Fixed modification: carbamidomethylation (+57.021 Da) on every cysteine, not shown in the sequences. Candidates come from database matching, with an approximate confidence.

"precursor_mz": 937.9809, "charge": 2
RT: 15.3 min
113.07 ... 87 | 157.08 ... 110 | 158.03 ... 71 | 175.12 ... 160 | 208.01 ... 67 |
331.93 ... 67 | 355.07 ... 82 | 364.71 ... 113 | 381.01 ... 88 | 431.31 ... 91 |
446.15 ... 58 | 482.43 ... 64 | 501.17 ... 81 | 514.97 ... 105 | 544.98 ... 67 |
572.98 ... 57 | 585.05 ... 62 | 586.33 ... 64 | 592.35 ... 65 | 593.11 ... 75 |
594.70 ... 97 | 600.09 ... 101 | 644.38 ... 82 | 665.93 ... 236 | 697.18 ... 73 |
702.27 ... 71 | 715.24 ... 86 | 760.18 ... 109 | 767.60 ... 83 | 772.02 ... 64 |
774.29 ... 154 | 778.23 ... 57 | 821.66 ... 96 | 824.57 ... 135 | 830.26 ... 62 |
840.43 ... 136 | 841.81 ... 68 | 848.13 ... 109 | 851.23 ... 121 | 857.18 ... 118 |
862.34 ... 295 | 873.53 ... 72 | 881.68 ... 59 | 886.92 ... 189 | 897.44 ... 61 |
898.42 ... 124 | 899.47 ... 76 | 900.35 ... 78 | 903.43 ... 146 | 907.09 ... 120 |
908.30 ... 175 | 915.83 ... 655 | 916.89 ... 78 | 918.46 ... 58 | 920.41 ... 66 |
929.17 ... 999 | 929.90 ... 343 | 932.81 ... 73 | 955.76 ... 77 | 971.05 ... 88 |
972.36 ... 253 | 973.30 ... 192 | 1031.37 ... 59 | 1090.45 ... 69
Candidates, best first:
* RPTASATTADETQVLTGR | 90%
Modified residues: none
Chemical formula: C76H131N25O30
Calculated monoisotopic mass: 1873.9494 Da
Precursor mass error: -1.1 ppm
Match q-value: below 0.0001
Order taken from the database: R1-T3, A4-A9, T12-Q13, L15-G17
Explained peaks: 157.08 = y1-H2O, 175.12 = y1, 355.07 = b3, 446.15 = y4, 665.93 = b13++, 715.24 = b14++, 774.29 = y7, 840.43 = b9-NH3, 857.18 = b9, 903.43 = y8, 929.17 = prec-H2O++, 929.90 = prec-NH3++, 972.36 = b10, 973.30 = b10 isotope

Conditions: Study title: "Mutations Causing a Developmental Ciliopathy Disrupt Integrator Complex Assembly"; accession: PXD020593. Organisms in this study: Drosophila melanogaster and Homo sapiens. Conditions of this sample: strain: S2. Enzyme: trypsin. MS instrument: Orbitrap Fusion. The fragment scans are low resolution (about ±0.5 m/z).